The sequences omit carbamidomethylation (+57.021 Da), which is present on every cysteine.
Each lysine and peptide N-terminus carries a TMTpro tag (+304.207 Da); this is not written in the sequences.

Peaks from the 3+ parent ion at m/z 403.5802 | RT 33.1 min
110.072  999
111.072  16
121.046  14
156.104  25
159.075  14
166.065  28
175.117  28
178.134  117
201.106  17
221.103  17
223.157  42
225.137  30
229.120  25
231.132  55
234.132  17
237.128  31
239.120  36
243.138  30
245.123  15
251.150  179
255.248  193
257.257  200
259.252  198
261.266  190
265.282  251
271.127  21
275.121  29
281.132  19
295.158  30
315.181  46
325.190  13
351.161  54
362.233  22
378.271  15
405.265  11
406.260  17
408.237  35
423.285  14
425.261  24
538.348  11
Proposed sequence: TQHLHLR
Certainty: 0.90
PTMs: only the fixed ones
Precursor mass error: +6.4 ppm
Interpreted peaks: imm(H) 110.072, y1+ 175.117, a1+ 378.271, b1+ 406.260, y3-NH3+ 408.237, y3+ 425.261, y4+ 538.348

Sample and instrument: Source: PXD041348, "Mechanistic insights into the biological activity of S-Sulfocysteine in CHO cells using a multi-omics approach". The sample was obtained from Cricetulus griseus. Recorded for this sample: run type: fraction series; strain: CHO-K1 GS; material: cells; extract: tryptic peptides, high pH reversed-phase fraction; fraction: fraction 3. Enzymatic digestion was performed using trypsin. The instrument was timsTOF Pro.